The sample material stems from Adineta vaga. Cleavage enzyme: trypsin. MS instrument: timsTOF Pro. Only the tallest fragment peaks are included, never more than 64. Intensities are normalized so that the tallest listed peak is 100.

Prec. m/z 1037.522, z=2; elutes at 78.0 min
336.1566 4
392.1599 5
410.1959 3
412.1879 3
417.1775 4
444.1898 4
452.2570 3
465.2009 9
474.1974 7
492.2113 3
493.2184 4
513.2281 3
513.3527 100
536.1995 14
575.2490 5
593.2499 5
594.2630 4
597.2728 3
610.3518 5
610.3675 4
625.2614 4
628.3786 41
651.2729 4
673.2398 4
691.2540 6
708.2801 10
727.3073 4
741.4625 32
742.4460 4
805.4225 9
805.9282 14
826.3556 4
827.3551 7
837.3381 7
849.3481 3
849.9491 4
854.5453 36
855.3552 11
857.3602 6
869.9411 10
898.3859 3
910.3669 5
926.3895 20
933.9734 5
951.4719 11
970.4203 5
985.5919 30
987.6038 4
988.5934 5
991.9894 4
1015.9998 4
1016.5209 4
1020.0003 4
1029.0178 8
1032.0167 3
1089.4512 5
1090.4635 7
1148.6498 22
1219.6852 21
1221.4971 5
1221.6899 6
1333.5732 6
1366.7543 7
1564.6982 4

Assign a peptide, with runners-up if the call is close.
#1 TAYEQDFAYMIIDPIKR (confidence 0.99)

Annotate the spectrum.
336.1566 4 b(3)
392.1599 5 ?
410.1959 3 ?
412.1879 3 ?
417.1775 4 ?
444.1898 4 ?
452.2570 3 ?
465.2009 9 b(4)
474.1974 7 ?
492.2113 3 internal AYEQ
493.2184 4 ?
513.2281 3 ?
513.3527 100 y(4)
536.1995 14 internal YEQD
575.2490 5 b(5)-H2O
593.2499 5 b(5)
594.2630 4 ?
597.2728 3 ?
610.3518 5 y(10)++
610.3675 4 y(5)-H2O
625.2614 4 ?
628.3786 41 y(5)
651.2729 4 ?
673.2398 4 ?
691.2540 6 b(6)-NH3
708.2801 10 b(6)
727.3073 4 ?
741.4625 32 y(6)
742.4460 4 ?
805.4225 9 y(13)++
805.9282 14 y(13)++ 13C
826.3556 4 ?
827.3551 7 a(7)
837.3381 7 b(7)-H2O
849.3481 3 ?
849.9491 4 ?
854.5453 36 y(7)
855.3552 11 b(7)
857.3602 6 ?
869.9411 10 y(14)++
898.3859 3 ?
910.3669 5 ?
926.3895 20 b(8)
933.9734 5 ?
951.4719 11 y(15)++
970.4203 5 ?
985.5919 30 y(8)
987.6038 4 ?
988.5934 5 ?
991.9894 4 ?
1015.9998 4 ?
1016.5209 4 ?
1020.0003 4 ?
1029.0178 8 p-NH3++
1032.0167 3 ?
1089.4512 5 b(9)
1090.4635 7 b(9) 13C
1148.6498 22 y(9)
1219.6852 21 y(10)
1221.4971 5 ?
1221.6899 6 ?
1333.5732 6 b(11)
1366.7543 7 y(11)
1564.6982 4 ?

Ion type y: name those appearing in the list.
y4, y5, y6, y7, y8, y9, y10, y11, y13, y14 and y15.